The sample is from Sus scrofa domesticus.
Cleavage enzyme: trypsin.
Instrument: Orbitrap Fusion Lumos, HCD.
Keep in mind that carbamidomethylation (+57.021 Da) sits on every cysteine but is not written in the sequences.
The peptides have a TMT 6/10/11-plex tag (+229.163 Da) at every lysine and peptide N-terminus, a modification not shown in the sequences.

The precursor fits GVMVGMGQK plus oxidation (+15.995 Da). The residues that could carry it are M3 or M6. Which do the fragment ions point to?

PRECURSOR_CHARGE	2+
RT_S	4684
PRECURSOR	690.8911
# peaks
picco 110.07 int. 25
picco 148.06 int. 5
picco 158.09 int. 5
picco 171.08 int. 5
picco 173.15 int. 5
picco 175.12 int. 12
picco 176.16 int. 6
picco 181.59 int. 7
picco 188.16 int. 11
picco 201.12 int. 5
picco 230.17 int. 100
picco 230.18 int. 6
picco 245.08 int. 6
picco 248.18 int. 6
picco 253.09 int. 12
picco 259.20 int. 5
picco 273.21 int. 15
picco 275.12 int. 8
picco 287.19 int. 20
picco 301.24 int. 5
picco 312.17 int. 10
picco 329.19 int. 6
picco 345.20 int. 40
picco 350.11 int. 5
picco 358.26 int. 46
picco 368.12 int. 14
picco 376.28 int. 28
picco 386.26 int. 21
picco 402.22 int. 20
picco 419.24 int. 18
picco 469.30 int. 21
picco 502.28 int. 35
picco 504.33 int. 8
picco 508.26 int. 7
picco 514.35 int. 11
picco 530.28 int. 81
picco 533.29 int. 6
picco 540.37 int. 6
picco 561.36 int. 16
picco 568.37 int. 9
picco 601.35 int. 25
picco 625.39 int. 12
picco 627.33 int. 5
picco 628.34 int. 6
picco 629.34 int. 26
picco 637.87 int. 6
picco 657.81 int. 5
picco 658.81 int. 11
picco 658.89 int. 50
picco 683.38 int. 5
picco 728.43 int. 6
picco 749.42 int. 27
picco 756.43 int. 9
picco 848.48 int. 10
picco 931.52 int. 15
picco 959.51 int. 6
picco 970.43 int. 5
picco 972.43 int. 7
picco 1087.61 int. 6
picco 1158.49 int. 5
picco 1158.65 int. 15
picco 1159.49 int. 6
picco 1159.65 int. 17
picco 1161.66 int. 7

A fit to b3 at 533.29, y5 at 749.42 and y6 at 848.48 is obtained with M3 and not with M6. M3 bears the modification, and the peptide is GVM[Oxidation]VGMGQK.

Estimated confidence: very strong
Fragment matches:
- 376.28: y1
- 504.33: y2
- 561.36: y3
- 749.42: y5
- 848.48: y6
- 287.19: b1
- 386.26: b2
- 533.29: b3
- 931.52: y7-CH4SO
- 469.30: b3-CH4SO
- 568.37: b4-CH4SO
- 625.39: b5-CH4SO
- 756.43: b6-CH4SO
- 259.20: a1
- 358.26: a2
- 658.89: p-CH4SO++
- 230.17: intact tag